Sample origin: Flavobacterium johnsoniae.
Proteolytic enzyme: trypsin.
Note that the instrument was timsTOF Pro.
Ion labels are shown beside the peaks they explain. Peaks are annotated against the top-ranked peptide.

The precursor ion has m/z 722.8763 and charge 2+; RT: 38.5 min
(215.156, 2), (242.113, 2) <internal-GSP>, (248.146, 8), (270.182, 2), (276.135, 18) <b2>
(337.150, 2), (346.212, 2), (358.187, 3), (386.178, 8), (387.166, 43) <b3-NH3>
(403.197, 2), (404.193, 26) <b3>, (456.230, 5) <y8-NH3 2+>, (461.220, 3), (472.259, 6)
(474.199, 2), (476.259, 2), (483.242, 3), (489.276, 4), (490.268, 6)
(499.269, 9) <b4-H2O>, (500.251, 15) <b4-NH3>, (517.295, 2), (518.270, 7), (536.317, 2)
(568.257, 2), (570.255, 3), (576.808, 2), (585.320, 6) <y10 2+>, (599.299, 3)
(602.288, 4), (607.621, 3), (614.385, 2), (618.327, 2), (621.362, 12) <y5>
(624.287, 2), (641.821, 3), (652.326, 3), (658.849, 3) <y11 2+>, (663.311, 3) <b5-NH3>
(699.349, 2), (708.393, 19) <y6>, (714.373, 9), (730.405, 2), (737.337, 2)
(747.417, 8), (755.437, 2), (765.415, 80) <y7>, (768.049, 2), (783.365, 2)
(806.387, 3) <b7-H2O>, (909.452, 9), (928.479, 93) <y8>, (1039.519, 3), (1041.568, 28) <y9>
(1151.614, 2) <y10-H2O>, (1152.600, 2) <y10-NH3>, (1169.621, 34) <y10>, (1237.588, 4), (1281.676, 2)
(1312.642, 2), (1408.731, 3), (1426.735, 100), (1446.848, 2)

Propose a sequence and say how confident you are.
QFQIYGSPYLTK - firm, 99%

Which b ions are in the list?
b2 and b3.